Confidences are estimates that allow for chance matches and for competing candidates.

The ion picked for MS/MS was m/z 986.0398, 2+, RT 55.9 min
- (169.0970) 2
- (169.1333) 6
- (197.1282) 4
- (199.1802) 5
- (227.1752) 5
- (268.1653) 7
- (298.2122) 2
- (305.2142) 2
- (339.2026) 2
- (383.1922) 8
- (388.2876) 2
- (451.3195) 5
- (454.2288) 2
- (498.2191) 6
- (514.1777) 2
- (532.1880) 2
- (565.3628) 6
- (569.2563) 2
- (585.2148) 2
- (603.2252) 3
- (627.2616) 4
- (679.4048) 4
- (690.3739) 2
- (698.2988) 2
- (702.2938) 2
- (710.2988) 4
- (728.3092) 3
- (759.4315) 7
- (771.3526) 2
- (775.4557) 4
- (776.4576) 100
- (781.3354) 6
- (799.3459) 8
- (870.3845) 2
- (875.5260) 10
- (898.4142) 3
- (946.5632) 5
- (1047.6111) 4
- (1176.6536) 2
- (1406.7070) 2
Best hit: LIAPVADDETAVPNNK[TMTpro]
Confidence in the match: confident
Formula: C80[13C]7H144N20[15N]2O29
Cleavages seen: 10 of 15
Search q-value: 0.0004
Assigned peaks: 169.0970 (internal AP), 169.1333 (internal PV-CO), 197.1282 (internal PV), 199.1802 (a2+), 227.1752 (b2+), 268.1653 (internal APV), 298.2122 (b3+), 305.2142 (whole tag), 339.2026 (internal APVA), 383.1922 (internal PVAD), 451.3195 (y1+), 498.2191 (internal PVADD), 627.2616 (internal PVADDE), 679.4048 (y3+), 759.4315 (y4-NH3+), 776.4576 (y4+), 875.5260 (y5+), 946.5632 (y6+), 1047.6111 (y7+), 1176.6536 (y8+), 1406.7070 (b14+)

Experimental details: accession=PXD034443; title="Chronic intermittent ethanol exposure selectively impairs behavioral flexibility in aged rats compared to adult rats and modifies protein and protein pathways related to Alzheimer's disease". The analysed material came from Rattus norvegicus. The sample: material: hippocampus; time: young adult (8 weeks old at start); tmt mix: ethanol gavage and water gavage rats; fraction: 15. Digestion enzyme: trypsin. Analysis was carried out on Q Exactive HF.